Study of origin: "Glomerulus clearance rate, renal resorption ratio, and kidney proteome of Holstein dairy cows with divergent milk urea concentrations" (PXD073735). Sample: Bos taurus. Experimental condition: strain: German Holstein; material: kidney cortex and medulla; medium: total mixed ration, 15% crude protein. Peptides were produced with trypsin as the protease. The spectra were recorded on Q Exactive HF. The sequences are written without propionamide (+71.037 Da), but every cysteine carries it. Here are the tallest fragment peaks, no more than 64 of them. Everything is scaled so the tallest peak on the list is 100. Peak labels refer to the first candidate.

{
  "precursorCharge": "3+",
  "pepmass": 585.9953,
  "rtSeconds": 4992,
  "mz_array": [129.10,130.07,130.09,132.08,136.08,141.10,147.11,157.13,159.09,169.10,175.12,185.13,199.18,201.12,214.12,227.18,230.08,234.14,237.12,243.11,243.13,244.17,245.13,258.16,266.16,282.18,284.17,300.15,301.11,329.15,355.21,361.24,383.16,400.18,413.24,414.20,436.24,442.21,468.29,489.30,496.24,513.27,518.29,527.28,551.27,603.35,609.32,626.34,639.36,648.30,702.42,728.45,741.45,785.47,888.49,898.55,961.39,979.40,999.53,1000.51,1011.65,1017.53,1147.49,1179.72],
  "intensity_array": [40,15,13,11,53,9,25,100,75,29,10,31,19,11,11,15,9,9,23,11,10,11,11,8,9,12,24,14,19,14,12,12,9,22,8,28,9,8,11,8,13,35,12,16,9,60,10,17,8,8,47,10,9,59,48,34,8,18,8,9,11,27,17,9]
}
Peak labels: 147.11: y1 | 361.24: y3 | 489.30: y4 | 603.35: y5 | 702.42: y6 | 888.49: y7 | 1017.53: y8 | 214.12: b2 | 329.15: b3 | 400.18: b4 | 513.27: b5 | 129.10: y1-H2O | 130.09: y1-NH3 | 436.24: y7-NH3²⁺ | 999.53: y8-H2O | 1000.51: y8-NH3 | 383.16: b4-NH3 | 496.24: b5-NH3 | 609.32: b6-NH3 | 300.15: DAI internal | 301.11: NDA internal | 413.24: DAII internal | 414.20: NDAI internal | 159.09: imm W
Putative peptide: VNDAIIIEWVNQTLK [0.99]
Modified residues: none
Molecular formula: C80H130N20O24
Precursor error: +4.2 ppm
Backbone bonds with an ion: 11 of 14
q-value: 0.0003
Precursor neutral mass: 1754.964 Da